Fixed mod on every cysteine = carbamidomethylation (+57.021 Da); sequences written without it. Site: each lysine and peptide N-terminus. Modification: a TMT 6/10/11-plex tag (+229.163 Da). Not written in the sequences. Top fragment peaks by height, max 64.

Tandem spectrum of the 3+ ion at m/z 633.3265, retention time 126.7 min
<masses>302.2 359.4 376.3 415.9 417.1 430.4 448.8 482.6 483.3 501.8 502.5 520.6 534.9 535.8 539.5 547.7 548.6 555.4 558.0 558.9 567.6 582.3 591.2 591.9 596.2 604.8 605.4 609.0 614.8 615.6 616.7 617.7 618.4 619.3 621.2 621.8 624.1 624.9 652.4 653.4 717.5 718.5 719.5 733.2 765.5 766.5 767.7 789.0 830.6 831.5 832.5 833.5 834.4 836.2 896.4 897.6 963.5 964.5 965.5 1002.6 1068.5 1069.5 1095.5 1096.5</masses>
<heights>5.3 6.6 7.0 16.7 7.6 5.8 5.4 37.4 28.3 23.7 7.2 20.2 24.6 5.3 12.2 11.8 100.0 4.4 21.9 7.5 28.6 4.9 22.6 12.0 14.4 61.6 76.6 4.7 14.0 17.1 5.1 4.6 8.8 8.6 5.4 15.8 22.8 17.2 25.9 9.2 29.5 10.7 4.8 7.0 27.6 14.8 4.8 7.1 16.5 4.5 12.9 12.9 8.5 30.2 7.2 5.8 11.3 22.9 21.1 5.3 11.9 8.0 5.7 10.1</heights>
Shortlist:
* MVSAVLN[Deamidated]GMLDQSFR: 95%
Chemical formula: C79[13C]4H137N20[15N]O25S2 | Calculated monoisotopic mass: 1896.9640 Da | Mass error: -3.4 ppm | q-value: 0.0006 | From protein: DNA-dependent protein kinase catalytic subunit (PRKDC, P78527) | Position in protein: 1592-1606 | Organism: Homo sapiens | Observed mass: 1896.958 Da
Fragment matches: y5 = 652.4, y6 = 765.5, y7 = 896.4, y7++ = 448.8, y9 = 1068.5, y9++ = 534.9, y10++ = 591.2, b4 = 618.4, b5 = 717.5, b6 = 830.6, b8 = 1002.6, b8++ = 501.8, b9++ = 567.6, b10++ = 624.1, b13++ = 789.0, b10-H2O++ = 614.8, y5 iso1 = 653.4, b5 iso1 = 718.5, y6 iso1 = 766.5, b6 iso1 = 831.5, y9 iso1 = 1069.5

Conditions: Sample source (organism): Homo sapiens. Cleaved with trypsin. MS/MS on Orbitrap Fusion Lumos, fragmentation by CID. Expect fragment mass errors of up to 0.5 m/z.